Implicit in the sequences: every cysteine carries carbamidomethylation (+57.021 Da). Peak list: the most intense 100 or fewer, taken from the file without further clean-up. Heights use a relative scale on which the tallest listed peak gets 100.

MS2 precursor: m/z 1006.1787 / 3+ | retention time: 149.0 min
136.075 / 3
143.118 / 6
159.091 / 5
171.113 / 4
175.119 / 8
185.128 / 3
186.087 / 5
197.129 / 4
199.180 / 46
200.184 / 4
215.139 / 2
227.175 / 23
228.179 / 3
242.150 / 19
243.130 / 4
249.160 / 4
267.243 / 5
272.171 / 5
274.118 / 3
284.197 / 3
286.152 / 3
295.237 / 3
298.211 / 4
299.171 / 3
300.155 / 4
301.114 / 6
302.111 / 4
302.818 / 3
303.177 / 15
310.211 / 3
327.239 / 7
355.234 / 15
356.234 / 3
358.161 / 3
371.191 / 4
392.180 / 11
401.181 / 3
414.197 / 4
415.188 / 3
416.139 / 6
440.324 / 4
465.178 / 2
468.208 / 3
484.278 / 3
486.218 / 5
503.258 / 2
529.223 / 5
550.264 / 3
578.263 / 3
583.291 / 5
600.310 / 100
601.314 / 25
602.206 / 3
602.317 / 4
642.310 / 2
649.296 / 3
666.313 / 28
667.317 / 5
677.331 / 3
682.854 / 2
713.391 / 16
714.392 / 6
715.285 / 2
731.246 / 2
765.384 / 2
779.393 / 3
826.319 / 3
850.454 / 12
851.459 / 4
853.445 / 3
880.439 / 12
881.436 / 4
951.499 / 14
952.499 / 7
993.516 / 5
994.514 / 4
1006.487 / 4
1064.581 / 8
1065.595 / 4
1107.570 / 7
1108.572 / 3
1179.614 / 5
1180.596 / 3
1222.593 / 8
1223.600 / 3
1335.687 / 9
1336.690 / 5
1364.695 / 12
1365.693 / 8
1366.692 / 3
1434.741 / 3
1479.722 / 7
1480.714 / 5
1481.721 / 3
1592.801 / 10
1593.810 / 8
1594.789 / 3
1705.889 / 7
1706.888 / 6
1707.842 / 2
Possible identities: {"LIAGLEDADDGQIILDGQDITHIPAEQR": "99%"}
Modified residues: none; Calculated mass: 3015.5149 Da; Explained intensity: 72%; Cleavages seen: 16 of 27; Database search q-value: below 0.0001; Source protein: Spermidine/putrescine import ATP-binding protein PotA (potA, B4EYI2); Residues: 55-82; Measured neutral mass: 3015.514 Da; Order not shown by the fragments: L5-I13, G17-Q18, A25-E26
Annotated peaks:
  600.31 y5
  199.18 a2
  601.31 y5 isotope
  227.18 b2
  242.15 int. QI
  713.39 y6
  355.23 b4
  303.18 y2
  951.50 y8
  1364.70 y12
  880.44 b9-H2O
  850.45 y7
  1592.80 y14
  1593.81 y14 isotope
  1365.69 y12 isotope
  1064.58 y9
  175.12 y1
  327.24 a4
  1705.89 y15
  1479.72 y13
  952.50 y8 isotope
  143.12 int. GL-CO
  714.39 y6 isotope
  1706.89 y15 isotope
  301.11 int. DGQ
  416.14 int. DDGQ
  186.09 int. GQ
  1480.71 y13 isotope
  993.52 y18-H2O++
  583.29 y5-NH3
  1179.61 y10
  851.46 y7 isotope
  414.20 int. DGQI
  200.18 a2 isotope
  371.19 int. AGLE
  171.11 int. GL
  602.32 y5 2nd isotope
  881.44 b9-H2O isotope
  300.16 int. GLE
  243.13 y4-H2O++
  298.21 b3
  197.13 int. IT-H2O
  853.45 y15++
  228.18 b2 isotope
  415.19 y3-NH3
  185.13 int. IA
  1366.69 y12 2nd isotope
  286.15 y2-NH3
  299.17 int. GQI
  356.23 b4 isotope
  358.16 int. LED
  1481.72 y13 2nd isotope
  682.85 y12++
  215.14 int. IT
  503.26 y4

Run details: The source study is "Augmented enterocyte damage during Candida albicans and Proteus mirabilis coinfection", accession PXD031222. The study covers Candida albicans and Proteus mirabilis HI4320. The proteins were cleaved with trypsin. The mass spectrometer used for acquisition was Q Exactive HF.